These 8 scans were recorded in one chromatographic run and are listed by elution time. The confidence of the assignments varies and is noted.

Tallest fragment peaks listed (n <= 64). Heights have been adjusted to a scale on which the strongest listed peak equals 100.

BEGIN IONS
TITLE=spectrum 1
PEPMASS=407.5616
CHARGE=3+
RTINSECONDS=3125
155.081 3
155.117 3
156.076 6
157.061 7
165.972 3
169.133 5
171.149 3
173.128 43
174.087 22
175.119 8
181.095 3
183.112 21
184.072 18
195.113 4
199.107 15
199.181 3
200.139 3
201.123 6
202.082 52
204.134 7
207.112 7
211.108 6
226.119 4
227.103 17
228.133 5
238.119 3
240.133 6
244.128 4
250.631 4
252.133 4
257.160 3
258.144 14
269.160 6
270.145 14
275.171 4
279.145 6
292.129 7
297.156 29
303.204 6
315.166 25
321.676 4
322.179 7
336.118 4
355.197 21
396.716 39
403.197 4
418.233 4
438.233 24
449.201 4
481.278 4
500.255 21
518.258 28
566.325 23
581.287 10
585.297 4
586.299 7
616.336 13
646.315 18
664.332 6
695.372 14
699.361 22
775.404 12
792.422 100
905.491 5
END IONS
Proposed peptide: LNSIPEKYQK isolated at M+1
Reliability: near certain
Peak labels: {"792.42": "y6", "396.72": "y6(2+)", "297.16": "b3-H2O", "518.26": "internal PEKY", "315.17": "b3", "438.23": "y3", "566.33": "y4", "355.20": "internal PEK", "646.32": "internal PEKYQ", "695.37": "y5", "258.14": "y2-NH3", "775.40": "y6-NH3", "211.11": "b2-NH3", "228.13": "b2", "275.17": "y2", "257.16": "y2-H2O", "200.14": "a2"}

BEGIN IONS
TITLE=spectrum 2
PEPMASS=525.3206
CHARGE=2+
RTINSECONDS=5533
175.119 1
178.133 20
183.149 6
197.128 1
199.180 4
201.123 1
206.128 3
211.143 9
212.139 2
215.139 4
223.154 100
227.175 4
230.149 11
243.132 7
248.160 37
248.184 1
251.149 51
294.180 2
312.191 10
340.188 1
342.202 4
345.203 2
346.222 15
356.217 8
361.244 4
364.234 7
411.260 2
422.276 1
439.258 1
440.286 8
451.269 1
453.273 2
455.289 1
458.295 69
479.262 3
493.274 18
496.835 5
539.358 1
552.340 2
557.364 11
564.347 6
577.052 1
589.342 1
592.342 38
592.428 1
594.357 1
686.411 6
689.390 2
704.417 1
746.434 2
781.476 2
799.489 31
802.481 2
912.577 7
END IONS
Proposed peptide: no peptide assigned

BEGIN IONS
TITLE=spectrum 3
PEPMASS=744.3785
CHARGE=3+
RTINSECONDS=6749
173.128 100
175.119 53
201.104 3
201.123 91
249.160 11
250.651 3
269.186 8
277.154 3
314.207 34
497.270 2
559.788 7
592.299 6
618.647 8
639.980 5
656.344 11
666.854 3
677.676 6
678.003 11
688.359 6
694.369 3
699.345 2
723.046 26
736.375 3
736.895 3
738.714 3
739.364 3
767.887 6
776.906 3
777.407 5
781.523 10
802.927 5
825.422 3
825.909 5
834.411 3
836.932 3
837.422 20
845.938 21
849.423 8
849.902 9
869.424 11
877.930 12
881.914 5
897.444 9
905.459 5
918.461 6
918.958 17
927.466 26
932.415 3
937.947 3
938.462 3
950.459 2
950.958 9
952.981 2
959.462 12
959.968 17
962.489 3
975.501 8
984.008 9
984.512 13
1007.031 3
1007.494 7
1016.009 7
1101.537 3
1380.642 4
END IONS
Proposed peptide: SLLYSDVTR(+14.02)P(+15.99)GGNMYTTR(+14.02)R
Reliability: long shot
Next best: SLLYSDVTR(+14.02)PGGNM(+15.99)YTTR(+14.02)R [long shot]
Peak labels (first sequence): {"173.13": "a2", "201.12": "b2", "175.12": "y1", "314.21": "b3", "959.97": "y16(2+) M+1", "877.93": "y15(2+)", "959.46": "y16(2+)", "249.16": "internal LY-CO", "869.42": "y15-NH3(2+)", "950.96": "y16-NH3(2+)", "1016.01": "y17(2+)", "1007.49": "y17-NH3(2+)", "677.68": "y17(3+)", "767.89": "y13-H2O(2+)", "639.98": "y16(3+)", "825.91": "y14-NH3(2+)", "777.41": "y13(2+) M+1", "834.41": "y14(2+)", "277.15": "internal LY", "938.46": "y7-NH3", "825.42": "y14-H2O(2+)", "776.91": "y13(2+)", "950.46": "y16-H2O(2+)"}

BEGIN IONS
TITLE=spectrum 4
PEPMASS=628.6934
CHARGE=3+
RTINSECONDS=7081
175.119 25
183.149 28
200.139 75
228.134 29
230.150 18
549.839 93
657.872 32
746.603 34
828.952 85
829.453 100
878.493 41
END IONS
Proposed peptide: KVNIDTDNRLAITAAIR
Reliability: very likely
Peak labels: {"829.45": "y15(2+) M+1", "549.84": "y10(2+)", "828.95": "y15(2+)", "200.14": "internal NI-CO", "878.49": "y16(2+)", "657.87": "y12(2+)", "228.13": "internal NI", "175.12": "y1"}

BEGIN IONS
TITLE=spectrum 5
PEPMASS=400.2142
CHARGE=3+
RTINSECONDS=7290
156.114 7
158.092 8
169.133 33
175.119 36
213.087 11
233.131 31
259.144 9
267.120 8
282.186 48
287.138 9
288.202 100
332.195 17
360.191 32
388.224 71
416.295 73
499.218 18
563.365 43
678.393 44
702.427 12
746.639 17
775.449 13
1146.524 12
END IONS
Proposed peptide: VM(+15.99)YPEFK(+14.02)VR
Reliability: long shot
Next best: AYSTPDKIFR isolated at M+1 [long shot]
Peak labels (first sequence): {"416.30": "y3", "282.19": "y4(2+)", "563.37": "y4", "175.12": "y1", "158.09": "y1-NH3"}

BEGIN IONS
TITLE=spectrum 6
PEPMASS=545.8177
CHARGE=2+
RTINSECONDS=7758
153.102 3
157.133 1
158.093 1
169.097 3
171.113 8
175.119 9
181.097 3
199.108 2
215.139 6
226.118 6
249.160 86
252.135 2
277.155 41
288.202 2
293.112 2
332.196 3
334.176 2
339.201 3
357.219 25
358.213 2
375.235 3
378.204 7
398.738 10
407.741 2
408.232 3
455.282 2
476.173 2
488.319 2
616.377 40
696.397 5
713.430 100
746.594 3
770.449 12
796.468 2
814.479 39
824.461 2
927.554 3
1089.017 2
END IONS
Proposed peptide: no peptide assigned

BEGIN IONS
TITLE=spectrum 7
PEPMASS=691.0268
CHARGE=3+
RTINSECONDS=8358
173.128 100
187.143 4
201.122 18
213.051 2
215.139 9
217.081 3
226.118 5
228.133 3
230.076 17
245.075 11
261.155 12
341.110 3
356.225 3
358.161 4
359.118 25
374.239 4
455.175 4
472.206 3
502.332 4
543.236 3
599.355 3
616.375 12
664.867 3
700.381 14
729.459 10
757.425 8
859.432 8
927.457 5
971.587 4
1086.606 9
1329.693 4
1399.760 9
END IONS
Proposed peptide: SLNDEIANQDE(+14.02)VINKLNK
Reliability: likely
Next best: SLNDEIANQD(+14.02)EVINKLNK [long shot]
Peak labels (first sequence): {"173.13": "a2", "359.12": "internal NDE", "201.12": "b2", "230.08": "internal ND", "700.38": "y12(2+)", "616.38": "y5", "261.16": "y2", "245.08": "internal DE", "729.46": "y6", "1086.61": "y9", "1399.76": "y12", "927.46": "y16-NH3(2+)", "374.24": "y3", "358.16": "internal DEI", "502.33": "y4", "971.59": "y8", "599.36": "y5-NH3", "472.21": "internal LNDE", "664.87": "y11(2+)", "217.08": "internal DE-CO", "228.13": "internal LN", "341.11": "internal NDE-H2O"}

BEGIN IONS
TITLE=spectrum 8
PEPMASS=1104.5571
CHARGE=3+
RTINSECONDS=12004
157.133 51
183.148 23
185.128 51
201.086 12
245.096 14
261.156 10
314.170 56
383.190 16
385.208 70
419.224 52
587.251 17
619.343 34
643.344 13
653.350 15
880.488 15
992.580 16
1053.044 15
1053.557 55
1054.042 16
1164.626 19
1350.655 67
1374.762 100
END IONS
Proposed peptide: AIEAIM(+15.99)DGFRVMPMAEAAPIADLFITVTGNK isolated at M+3
Reliability: toss-up
Next best: AIEAIMDGFRVM(+15.99)PMAEAAPIADLFITVTGNK isolated at M+3 [toss-up]
Peak labels (first sequence): {"385.21": "b4", "1350.66": "b12", "314.17": "b3", "419.22": "y4", "185.13": "b2", "157.13": "a2", "619.34": "y6", "992.58": "y9", "201.09": "internal EA", "261.16": "y2"}

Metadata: For digestion, trypsin was used. Tandem mass spectra were obtained on Q Exactive HF.